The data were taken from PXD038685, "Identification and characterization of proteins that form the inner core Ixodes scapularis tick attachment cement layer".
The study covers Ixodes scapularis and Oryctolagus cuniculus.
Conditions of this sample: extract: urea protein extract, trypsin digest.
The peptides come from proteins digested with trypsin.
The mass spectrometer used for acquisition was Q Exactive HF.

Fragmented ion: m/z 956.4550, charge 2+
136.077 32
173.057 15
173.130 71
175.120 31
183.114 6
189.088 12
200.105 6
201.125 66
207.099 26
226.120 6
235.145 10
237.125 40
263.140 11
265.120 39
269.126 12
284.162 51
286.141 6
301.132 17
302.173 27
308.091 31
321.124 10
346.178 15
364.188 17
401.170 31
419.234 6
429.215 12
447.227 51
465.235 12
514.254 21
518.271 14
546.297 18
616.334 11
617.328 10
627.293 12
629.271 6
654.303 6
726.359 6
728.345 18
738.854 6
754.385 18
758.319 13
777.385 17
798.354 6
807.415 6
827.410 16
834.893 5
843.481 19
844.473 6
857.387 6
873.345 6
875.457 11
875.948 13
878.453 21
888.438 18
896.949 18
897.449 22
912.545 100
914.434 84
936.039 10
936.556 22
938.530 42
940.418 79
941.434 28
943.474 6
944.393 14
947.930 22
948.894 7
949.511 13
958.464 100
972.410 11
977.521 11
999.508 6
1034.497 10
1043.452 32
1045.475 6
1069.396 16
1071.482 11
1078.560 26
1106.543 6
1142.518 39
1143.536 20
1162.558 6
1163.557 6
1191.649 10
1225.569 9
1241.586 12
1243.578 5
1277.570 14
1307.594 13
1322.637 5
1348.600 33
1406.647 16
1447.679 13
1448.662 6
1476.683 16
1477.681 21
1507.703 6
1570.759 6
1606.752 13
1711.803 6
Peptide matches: {"TVTYVADETGFHADVVTS": "very high"}
Modifications: none; Formula: C84H126N20O31; Calculated mass: 1910.8898 Da; Mass error: +3.0 ppm; Bonds covered: 8 of 17; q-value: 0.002; Protein: Cuticular protein, putative (IscW_ISCW017291, B7PA49); Protein positions: 60-77; Measured neutral mass: 1910.895 Da; Cleavage: one end was not made by the enzyme; Residues whose order the peaks leave open: T1-V2, E8-V15, T17-S18
Assignments: 136.077 Y immonium; 173.130 a2; 183.114 b2-H2O; 189.088 y2-H2O; 201.125 b2; 207.099 y2; 284.162 b3-H2O; 286.141 internal-VAD; 302.173 b3; 346.178 internal-VTY-H2O; 364.188 internal-VTY; 447.227 b4-H2O; 465.235 b4; 546.297 b5-H2O; 617.328 b6-H2O; 914.434 y9-H2O; 1162.558 y11; 1163.557 y11 isotope; 1277.570 y12; 1348.600 y13; 1447.679 y14; 1606.752 b15; 1711.803 y16